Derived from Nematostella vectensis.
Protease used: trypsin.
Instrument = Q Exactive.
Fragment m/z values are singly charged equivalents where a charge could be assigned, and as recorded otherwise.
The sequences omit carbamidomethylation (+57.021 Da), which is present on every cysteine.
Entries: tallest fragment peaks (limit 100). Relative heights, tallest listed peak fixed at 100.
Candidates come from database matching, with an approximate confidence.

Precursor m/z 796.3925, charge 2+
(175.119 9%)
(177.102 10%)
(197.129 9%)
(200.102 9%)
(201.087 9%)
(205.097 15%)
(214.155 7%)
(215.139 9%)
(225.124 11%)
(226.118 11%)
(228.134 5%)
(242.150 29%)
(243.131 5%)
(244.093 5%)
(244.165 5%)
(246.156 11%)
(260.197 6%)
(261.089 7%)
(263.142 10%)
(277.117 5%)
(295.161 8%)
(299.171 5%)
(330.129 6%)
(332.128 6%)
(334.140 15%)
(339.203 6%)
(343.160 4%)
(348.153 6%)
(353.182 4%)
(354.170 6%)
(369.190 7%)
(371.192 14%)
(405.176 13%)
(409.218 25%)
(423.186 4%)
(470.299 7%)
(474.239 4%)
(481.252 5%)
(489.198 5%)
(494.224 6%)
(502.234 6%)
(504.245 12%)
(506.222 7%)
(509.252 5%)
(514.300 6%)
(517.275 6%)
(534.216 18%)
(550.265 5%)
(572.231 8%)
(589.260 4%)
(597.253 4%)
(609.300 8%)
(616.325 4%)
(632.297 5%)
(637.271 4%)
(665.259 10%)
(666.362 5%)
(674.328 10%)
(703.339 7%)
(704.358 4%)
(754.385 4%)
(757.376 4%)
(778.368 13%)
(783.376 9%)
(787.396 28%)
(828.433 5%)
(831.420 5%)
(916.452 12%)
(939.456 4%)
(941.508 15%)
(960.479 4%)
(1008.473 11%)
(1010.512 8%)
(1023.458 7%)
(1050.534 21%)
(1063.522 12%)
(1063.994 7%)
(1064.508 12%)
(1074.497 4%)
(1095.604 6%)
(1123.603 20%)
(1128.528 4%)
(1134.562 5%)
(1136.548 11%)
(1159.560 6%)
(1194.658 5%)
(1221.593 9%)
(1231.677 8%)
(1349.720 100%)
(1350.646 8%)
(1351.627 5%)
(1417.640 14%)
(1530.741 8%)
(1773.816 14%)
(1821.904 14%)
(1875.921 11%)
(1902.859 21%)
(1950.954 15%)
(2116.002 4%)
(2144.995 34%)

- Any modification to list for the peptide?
  No.

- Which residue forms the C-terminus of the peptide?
  Arginine (R)

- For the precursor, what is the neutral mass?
  1590.770 Da, from (m/z − 1.00728) × 2.

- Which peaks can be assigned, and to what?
  175.12 y1 +R
514.30 y4 +PEL
674.33 y5 +C
916.45 y7 +EI
1063.52 y8 +F
1134.56 y9 +A
1221.59 y10 +S
1350.65 y11 +E
242.15 b2 +QL
371.19 b3 +E
225.12 b2-NH3
353.18 b3-H2O
354.17 b3-NH3
214.16 a2

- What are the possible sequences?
  QLESAFEICPELR
Match confidence: very high, 99%
Other possibilities: none

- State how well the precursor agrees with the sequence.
  The m/z should be 796.3929 in theory, so the error is -0.5 ppm.